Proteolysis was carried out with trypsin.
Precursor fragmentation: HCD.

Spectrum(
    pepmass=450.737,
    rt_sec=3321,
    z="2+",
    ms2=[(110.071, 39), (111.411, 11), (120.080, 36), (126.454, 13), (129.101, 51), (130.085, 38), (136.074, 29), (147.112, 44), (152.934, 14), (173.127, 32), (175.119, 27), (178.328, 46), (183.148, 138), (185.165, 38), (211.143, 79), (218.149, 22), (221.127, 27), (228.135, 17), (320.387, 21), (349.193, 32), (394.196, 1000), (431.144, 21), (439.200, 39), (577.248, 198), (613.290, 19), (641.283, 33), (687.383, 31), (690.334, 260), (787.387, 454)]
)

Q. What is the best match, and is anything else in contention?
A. LPIC[Nethylmaleimide]MAK
Confidence: 0.99

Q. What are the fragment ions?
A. 394.196 -> y_6²⁺; 787.387 -> y_6; 690.334 -> y_5; 577.248 -> y_4; 183.148 -> a_2; 211.143 -> b_2; 129.101 -> y_1-H2O; 147.112 -> y_1; 439.200 -> int PIC[Nethylmaleimide]; 130.085 -> y_1-NH3; 641.283 -> int PIC[Nethylmaleimide]MA; 349.193 -> y_3; 218.149 -> y_2; 431.144 -> int C[Nethylmaleimide]MA